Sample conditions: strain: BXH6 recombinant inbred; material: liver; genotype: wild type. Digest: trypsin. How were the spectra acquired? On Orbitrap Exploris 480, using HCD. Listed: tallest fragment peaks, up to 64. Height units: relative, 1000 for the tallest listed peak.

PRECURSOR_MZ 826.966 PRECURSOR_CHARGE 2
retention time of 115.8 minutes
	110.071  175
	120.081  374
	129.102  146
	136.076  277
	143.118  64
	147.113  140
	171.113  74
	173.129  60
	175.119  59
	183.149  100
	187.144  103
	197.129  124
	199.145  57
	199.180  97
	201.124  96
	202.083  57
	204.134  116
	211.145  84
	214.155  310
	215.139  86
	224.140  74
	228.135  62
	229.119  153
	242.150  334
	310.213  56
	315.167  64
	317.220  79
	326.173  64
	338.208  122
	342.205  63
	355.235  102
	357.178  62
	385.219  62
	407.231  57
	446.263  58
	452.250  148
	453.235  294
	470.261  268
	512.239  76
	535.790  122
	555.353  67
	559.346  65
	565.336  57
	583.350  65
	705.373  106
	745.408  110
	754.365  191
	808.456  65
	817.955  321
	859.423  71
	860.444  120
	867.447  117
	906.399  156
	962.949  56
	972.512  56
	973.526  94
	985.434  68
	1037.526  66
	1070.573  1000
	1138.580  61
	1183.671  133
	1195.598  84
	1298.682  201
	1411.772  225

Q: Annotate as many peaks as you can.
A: 147.113 [y1 +K]; 204.134 [y2 +G]; 317.220 [y3 +I]; 446.263 [y4 +E]; 559.346 [y5 +L]; 745.408 [y7 +AD]; 860.444 [y8 +D]; 973.526 [y9 +L]; 1070.573 [y10 +P]; 535.790 [y10^2+]; 1183.671 [y11 +L]; 1298.682 [y12 +D]; 1411.772 [y13 +L]; 242.150 [b2 +QL]; 355.235 [b3 +L]; 470.261 [b4 +D]; 583.350 [b5 +L]; 129.102 [y1-H2O]; 224.140 [b2-H2O]; 338.208 [b3-NH3]; 452.250 [b4-H2O]; 453.235 [b4-NH3]; 565.336 [b5-H2O]; 214.155 [a2]; 555.353 [a5]; 817.955 [prec-H2O^2+]; 143.118 [internal IG-CO]; 171.113 [internal IG]; 183.149 [internal LP-CO]; 201.124 [internal LD-CO]; 211.145 [internal LP]; 229.119 [internal LD]; 326.173 [internal DLP]; 342.205 [internal LLD]; 512.239 [internal PLDAD]

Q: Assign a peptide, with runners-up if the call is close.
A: QLLDLPLDADLEIGK, confident, 99%

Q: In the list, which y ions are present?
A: y1, y2, y3, y4, y5, y7, y8, y9, y10, y11, y12 and y13.

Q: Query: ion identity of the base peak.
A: The peak at m/z 1070.573 is y10: the last 10 residues (PLDADLEIGK), charge 1+.